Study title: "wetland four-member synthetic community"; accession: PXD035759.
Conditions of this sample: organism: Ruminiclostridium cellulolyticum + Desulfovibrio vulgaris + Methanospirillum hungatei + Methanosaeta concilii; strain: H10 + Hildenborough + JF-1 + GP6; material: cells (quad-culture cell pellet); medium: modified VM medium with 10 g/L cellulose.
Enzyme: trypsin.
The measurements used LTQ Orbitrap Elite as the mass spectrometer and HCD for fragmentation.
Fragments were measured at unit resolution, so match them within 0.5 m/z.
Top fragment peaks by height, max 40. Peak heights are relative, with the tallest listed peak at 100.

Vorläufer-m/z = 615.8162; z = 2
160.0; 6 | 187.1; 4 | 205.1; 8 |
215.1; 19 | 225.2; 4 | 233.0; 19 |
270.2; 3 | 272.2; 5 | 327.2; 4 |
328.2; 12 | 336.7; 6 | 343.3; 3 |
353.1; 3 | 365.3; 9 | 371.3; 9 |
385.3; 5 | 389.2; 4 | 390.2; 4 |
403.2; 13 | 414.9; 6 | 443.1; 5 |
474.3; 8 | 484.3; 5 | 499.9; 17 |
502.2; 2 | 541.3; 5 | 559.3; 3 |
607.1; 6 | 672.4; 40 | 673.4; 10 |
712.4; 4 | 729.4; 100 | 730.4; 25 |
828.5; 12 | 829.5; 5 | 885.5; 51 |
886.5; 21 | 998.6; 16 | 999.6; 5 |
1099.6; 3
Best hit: MTIGVGPGQTNR
How sure: very high
Molecular formula: C50H87N17O17S
Calculated mass: 1229.6187 Da
Error: -0.7 ppm
Matched intensity: 90%
Bond coverage: 7 of 11
Protein match: Bifunctional purine biosynthesis protein PurH (purH, B8I490)
Protein positions: 427-438
Organism: Ruminiclostridium cellulolyticum
Precursor neutral mass: 1229.618 Da
Order taken from the database: P7-Q9, T10-R12
Identified fragments:
205.1,a2
215.1,b2-H2O
233.0,b2
272.2,y2-NH3
328.2,b3-H2O
336.7,y6++
365.3,y7++
385.3,b4-H2O
390.2,y3
403.2,b4
414.9,y8++
474.3,a5
484.3,b5-H2O
499.9,y10++
502.2,b5
541.3,b6-H2O
559.3,b6
672.4,y6
673.4,y6 13C
712.4,y7-NH3
729.4,y7
730.4,y7 13C
828.5,y8
829.5,y8 13C
885.5,y9
886.5,y9 13C
998.6,y10
999.6,y10 13C
1099.6,y11